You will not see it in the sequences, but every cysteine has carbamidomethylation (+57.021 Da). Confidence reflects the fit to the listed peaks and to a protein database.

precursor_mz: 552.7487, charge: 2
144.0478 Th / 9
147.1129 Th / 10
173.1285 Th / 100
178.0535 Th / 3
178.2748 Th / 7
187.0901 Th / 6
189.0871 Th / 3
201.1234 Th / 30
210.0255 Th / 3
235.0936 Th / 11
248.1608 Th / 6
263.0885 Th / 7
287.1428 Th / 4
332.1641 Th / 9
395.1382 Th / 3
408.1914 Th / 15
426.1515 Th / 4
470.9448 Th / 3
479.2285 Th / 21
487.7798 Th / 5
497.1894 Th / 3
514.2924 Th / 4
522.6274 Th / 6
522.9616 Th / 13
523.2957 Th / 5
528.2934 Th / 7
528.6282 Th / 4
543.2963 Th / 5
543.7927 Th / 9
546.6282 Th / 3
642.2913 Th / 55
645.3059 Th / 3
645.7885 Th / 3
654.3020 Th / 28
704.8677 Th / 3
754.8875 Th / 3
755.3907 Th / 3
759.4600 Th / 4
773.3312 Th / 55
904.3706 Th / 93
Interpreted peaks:
147.1129 → y1+
248.1608 → y2+
408.1914 → y3+
479.2285 → y4+
642.2913 → y5+
773.3312 → y6+
904.3706 → y7+
201.1234 → b2+
332.1641 → b3+
173.1285 → a2+
235.0936 → internal MM-CO
263.0885 → internal MM
395.1382 → internal YAC
426.1515 → internal MMY
497.1894 → internal MMYA
Likeliest peptide: SIMMYACTK (99%)
PTMs: only the fixed ones | Molecular formula: C46H77N11O14S3 | Theoretical neutral mass: 1103.4814 Da | Mass error: +1.3 ppm | Matched intensity: 74% | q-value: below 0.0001 | Protein's organism: Homo sapiens | Residues the ladder does not order: S1-I2

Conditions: The study's record names Homo sapiens and Mus musculus. Sample conditions: genotype: JMJD5 catalytically dead mutant. Protein digestion was performed with trypsin. Spectra were acquired by HCD fragmentation; the instrument was Orbitrap Fusion Lumos.